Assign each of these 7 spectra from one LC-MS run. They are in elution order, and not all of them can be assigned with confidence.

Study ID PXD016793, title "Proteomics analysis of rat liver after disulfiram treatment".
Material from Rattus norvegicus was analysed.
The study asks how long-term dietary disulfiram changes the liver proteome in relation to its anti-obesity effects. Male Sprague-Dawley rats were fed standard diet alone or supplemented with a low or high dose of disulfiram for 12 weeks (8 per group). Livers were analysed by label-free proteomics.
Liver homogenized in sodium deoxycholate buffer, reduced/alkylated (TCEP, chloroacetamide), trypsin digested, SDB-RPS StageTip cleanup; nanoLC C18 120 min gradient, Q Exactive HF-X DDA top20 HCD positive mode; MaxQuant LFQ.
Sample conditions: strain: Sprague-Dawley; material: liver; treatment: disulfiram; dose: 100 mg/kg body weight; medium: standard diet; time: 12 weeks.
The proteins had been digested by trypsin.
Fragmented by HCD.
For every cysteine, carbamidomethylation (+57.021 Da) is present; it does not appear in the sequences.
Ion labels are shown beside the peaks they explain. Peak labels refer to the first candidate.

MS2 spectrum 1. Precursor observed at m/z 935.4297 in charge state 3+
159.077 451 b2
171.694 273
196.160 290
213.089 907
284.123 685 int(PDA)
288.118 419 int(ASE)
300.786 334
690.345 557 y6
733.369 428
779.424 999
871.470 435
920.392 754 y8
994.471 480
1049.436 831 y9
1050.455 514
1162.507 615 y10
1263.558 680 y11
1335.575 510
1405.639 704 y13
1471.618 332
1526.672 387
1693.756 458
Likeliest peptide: GTPDAGAASEEKGDIAATLEDDNEGDKK - probable, 90%
Modified residues: none
Precursor neutral mass: 2803.267 Da

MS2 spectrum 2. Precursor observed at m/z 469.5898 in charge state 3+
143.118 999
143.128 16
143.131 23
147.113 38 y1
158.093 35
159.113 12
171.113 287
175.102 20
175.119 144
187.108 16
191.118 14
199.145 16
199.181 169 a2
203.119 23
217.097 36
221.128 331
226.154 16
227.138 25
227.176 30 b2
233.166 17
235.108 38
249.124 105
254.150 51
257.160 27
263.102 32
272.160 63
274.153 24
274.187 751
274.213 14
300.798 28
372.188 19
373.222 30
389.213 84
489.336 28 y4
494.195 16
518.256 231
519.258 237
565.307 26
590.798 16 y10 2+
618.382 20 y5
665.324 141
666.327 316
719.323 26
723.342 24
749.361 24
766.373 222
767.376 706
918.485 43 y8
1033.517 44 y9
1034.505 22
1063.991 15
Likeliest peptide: LIFDGNEETLKK - probable, 90%
Modified residues: none
Protein match: Carnitine O-palmitoyltransferase 2, mitochondrial (Cpt2, P18886)
Precursor neutral mass: 1405.748 Da
Probable second peptide in the scan: GITFEDVR (2+, m/z 468.74): b2 171.11, y1 175.12, b3 272.16, y2 274.19, y3 389.21, y4 518.26, y5 665.32, y6 766.37

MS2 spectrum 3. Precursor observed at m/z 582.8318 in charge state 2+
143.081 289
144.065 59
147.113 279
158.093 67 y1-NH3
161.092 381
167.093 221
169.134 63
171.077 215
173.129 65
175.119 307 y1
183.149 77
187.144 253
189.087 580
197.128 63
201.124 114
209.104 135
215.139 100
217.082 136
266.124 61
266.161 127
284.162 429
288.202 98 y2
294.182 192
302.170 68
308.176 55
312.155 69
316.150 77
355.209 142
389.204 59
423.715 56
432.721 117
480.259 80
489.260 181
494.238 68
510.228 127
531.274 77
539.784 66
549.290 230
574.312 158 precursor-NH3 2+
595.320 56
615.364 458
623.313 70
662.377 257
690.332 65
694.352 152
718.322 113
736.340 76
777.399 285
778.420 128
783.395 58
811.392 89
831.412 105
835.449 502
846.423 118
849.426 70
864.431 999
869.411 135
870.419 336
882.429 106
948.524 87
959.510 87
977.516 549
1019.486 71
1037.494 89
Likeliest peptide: RIMEFLSLR - uncertain, 55% / LTSSMLRTVR via the M+1 peak - outside chance, 5%
Precursor neutral mass: 1163.649 Da

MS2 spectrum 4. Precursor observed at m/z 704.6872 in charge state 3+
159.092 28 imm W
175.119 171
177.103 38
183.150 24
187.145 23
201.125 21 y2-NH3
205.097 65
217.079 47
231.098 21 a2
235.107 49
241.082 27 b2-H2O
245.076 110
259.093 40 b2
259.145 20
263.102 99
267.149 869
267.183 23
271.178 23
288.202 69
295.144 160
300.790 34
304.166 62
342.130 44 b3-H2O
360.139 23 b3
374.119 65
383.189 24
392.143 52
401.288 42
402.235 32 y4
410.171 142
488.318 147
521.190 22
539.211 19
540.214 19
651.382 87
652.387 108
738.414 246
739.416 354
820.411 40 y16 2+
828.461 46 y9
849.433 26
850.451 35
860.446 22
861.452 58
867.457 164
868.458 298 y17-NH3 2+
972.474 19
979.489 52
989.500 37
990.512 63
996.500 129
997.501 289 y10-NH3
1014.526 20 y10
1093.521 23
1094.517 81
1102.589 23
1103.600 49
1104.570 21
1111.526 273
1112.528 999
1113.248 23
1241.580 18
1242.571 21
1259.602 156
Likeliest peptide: EETLPLGDGWWGPGSKPSAK - probable, 90%
Modified residues: none
Precursor neutral mass: 2111.040 Da
Probable second peptide in the scan: FFDEESYSLLR (2+, m/z 703.34): y1 175.12, y2 288.20, b2 295.14, y3 401.29, b3 410.17, y4 488.32, b4 539.21, y5 651.38, y6 738.41, y7 867.46, y8 996.50, y9 1111.53

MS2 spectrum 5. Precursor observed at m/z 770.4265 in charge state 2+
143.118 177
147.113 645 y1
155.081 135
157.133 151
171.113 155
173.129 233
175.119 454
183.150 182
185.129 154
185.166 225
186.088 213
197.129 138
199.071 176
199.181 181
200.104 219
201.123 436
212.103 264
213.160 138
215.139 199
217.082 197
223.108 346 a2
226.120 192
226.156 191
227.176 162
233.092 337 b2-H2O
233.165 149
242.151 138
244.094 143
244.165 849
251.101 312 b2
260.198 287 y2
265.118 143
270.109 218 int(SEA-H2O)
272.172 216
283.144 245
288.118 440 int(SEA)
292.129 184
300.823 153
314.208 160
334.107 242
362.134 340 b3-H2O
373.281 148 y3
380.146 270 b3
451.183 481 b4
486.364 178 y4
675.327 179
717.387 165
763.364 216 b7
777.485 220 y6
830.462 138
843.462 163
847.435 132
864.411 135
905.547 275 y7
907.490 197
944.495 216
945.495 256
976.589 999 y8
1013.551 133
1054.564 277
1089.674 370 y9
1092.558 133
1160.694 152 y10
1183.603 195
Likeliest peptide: YSEAIAQYQLIIK - secure, 99%
Modified residues: none
Precursor neutral mass: 1538.838 Da

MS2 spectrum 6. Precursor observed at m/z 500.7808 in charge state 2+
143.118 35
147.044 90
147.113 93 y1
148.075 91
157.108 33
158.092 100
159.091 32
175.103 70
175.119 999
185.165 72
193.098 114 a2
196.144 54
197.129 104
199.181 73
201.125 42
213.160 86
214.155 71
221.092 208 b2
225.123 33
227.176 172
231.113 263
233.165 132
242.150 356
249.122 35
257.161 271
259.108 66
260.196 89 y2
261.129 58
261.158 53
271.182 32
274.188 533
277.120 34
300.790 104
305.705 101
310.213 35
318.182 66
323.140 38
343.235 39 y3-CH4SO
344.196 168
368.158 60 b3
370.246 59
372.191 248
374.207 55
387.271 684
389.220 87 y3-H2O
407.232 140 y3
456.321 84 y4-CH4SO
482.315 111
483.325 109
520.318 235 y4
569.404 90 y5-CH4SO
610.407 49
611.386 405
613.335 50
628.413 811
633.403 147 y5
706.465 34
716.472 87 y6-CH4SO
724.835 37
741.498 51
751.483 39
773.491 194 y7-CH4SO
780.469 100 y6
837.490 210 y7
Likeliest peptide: YGFLLM(+15.99)LK - favoured, 65% / YGFLIM(+15.99)LK - outside chance, 25% / YGFLLLM(+15.99)K - outside chance, 10%
Precursor neutral mass: 999.547 Da

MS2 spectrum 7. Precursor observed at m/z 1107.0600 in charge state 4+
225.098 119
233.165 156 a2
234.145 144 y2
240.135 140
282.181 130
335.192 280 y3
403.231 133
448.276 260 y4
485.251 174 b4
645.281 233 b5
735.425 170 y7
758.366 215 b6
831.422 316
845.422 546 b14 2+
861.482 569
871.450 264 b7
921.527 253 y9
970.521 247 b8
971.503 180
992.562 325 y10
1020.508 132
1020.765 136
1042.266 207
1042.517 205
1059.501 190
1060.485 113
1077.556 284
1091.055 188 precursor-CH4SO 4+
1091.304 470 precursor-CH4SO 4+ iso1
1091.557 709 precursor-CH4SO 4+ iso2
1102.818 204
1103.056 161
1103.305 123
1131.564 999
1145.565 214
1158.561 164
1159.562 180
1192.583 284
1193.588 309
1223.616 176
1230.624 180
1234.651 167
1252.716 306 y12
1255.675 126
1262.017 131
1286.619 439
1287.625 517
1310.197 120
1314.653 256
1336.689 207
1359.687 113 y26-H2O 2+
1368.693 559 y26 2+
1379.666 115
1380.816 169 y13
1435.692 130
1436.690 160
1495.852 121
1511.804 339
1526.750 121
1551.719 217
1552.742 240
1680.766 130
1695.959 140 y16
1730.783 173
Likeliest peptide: FLSHCLLVTLACHHPGDFTPAM(+15.99)HASLDKFLASVSTVLTSK - probable, 90%
Modified residues: oxidation on M22
Precursor neutral mass: 4424.211 Da